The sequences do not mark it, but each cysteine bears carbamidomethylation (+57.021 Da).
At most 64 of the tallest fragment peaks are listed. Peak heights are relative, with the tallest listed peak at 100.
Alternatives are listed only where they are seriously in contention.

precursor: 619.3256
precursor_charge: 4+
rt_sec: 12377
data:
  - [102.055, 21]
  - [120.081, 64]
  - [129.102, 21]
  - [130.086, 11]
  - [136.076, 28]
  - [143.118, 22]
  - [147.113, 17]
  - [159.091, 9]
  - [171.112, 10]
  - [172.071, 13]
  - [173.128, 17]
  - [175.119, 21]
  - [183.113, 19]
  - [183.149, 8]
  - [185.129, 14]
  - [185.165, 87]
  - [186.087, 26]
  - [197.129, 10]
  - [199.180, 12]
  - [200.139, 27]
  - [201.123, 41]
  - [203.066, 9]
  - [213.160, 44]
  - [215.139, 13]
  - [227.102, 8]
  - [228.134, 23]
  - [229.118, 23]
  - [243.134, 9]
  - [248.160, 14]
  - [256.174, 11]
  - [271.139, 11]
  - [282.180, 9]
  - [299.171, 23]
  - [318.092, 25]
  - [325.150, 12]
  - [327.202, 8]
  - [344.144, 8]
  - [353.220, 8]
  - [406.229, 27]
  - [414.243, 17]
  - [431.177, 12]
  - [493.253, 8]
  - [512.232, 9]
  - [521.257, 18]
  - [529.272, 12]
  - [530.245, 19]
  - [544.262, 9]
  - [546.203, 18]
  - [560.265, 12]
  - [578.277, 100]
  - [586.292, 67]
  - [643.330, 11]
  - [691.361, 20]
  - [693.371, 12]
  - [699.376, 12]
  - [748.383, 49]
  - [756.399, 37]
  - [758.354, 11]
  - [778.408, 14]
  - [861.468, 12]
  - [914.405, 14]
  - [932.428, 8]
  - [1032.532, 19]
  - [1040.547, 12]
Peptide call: LVSDDLDSSLANLVGNLGIGN[+0.9840]GTTK - 0.99
Modified residues: deamidation on N21
Formula: C104H176N28O41
Calculated monoisotopic mass: 2473.2548 Da
Explained intensity: 49%
Observed mass: 2473.273 Da
Order taken from the database: L1-V2, S3-D5, L10-V14, G15-N16, G22-T23
Fragment ions: y6 = 578.277, a2 = 185.165, y8 = 748.383, b2 = 213.160, y4 = 406.229, internal-SDD = 318.092, internal-GIG = 228.134, internal-LAN = 299.171, y1-H2O = 129.102, y7 = 691.361, y11 = 1032.532, b5 = 530.245, y5 = 521.257, y1 = 147.113, b9-H2O = 914.405, y2 = 248.160, internal-SDDL = 431.177, y6-H2O = 560.265, y9 = 861.468, b7 = 758.354, b6 = 643.330, y1-NH3 = 130.086, internal-VGN = 271.139, b3-H2O = 282.180, b5-H2O = 512.232, internal-DDL = 344.144, internal-NLV = 327.202, b9 = 932.428

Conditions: Sample source (organism): Homo sapiens. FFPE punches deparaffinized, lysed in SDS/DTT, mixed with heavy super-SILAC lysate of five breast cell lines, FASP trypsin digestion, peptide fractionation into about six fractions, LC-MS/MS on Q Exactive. Recorded for this sample: material: breast tumour tissue (FFPE) spiked with super-SILAC mix. enzyme=trypsin. Fragmentation: HCD.